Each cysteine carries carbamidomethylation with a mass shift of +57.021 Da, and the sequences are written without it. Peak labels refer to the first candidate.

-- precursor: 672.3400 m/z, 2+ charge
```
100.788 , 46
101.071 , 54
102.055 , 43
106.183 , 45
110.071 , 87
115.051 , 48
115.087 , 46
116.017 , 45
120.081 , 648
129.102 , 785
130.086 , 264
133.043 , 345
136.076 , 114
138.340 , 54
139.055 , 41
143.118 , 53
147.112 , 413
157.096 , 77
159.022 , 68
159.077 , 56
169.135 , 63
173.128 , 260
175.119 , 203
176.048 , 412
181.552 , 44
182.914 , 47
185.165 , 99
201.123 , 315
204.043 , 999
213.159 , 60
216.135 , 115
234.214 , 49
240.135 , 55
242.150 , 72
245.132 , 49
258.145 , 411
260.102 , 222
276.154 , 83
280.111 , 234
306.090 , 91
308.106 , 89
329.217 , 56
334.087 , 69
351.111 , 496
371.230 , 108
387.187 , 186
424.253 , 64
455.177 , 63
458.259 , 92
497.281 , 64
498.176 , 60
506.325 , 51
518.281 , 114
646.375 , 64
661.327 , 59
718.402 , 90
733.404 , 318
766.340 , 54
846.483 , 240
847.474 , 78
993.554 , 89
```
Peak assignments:
147.112 → y1 +K
276.154 → y2 +E
518.281 → y4 +IE
646.375 → y5 +K
733.404 → y6 +S
846.483 → y7 +L
993.554 → y8 +F
497.281 → y8++
204.043 → b1 +[Carbamyl]-C
351.111 → b2 +F
498.176 → b3 +F
129.102 → y1-H2O
130.086 → y1-NH3
258.145 → y2-H2O
387.187 → y3-H2O
176.048 → a1
173.128 → internal LS-CO
201.123 → internal LS
216.135 → internal SK
329.217 → internal LSK
371.230 → internal KIE
458.259 → internal SKIE
102.055 → Imm-E
120.081 → Imm-F
133.043 → Imm-C(cam)
ID: [Carbamyl]-CFFLSKIEEK
Estimated probability: 0.99
Modifications: carbamylation on the N-terminus
Precursor mass error: +4.7 ppm
From protein: DNA-dependent protein kinase catalytic subunit (PRKDC, P78527)
Position in protein: 3187-3196
Species: Homo sapiens

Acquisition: Species of origin: Homo sapiens. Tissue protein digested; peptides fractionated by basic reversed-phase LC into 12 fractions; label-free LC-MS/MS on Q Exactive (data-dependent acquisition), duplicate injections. Sample conditions: material: lung tissue; clinical group: lung squamous cell carcinoma tumor; method: label-free LC-MS/MS, Q Exactive, basic reversed-phase fractionation; fraction: bRPLC fraction 11. enzyme=trypsin. Fragment ions were generated by HCD.